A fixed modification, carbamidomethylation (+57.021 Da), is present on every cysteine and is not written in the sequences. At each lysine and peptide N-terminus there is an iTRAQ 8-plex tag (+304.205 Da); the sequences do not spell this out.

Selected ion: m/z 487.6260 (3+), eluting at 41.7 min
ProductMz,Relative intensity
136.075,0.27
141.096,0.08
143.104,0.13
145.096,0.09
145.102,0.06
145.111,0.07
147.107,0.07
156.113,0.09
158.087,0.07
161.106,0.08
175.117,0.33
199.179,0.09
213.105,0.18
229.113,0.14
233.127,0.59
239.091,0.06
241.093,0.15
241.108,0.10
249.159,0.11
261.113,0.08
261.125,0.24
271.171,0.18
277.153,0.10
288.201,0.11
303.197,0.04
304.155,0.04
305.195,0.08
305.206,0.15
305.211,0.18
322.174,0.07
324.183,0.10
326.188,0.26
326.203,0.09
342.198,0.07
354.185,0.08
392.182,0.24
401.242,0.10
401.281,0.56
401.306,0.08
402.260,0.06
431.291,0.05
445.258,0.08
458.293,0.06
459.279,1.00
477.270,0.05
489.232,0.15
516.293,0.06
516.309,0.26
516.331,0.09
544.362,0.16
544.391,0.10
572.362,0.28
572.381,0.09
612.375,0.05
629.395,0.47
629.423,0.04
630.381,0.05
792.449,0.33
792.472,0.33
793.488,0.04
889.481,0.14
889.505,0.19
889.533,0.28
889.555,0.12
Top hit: PGLPYLDIIR
Assignment confidence: very high
Modifications: only the fixed ones
Calculated mass: 1459.8706 Da
Error: -9.8 ppm
Bonds covered: 9 of 9
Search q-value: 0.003
Measured neutral mass: 1459.856 Da
Fragment assignments:
- 175.12: y1+
- 288.20: y2+
- 401.28: y3+
- 516.31: y4+
- 629.40: y5+
- 792.47: y6+
- 889.51: y7+
- 445.26: y7++
- 402.26: b1+
- 459.28: b2+
- 572.36: b3+
- 158.09: y1-NH3+
- 271.17: y2-NH3+
- 612.38: y5-NH3+
- 431.29: a2+
- 544.36: a3+
- 229.11: internal-LD
- 233.13: internal-PY-CO
- 249.16: internal-YL-CO
- 261.13: internal-PY
- 277.15: internal-YL
- 342.20: internal-LDI
- 392.18: internal-YLD
- 489.23: internal-PYLD
- 136.08: immonium Y
- 305.21: cleaved tag
- 793.49: y6+ M+1

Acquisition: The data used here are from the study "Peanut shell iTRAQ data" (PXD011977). The sample derives from Arachis hypogaea. Sample details: run type: fraction series; material: shell; extract: high-pH reversed-phase peptide fraction; itraq channels: mixed treatment conditions. Digestion of the proteins employed trypsin. Which instrument? TripleTOF 5600.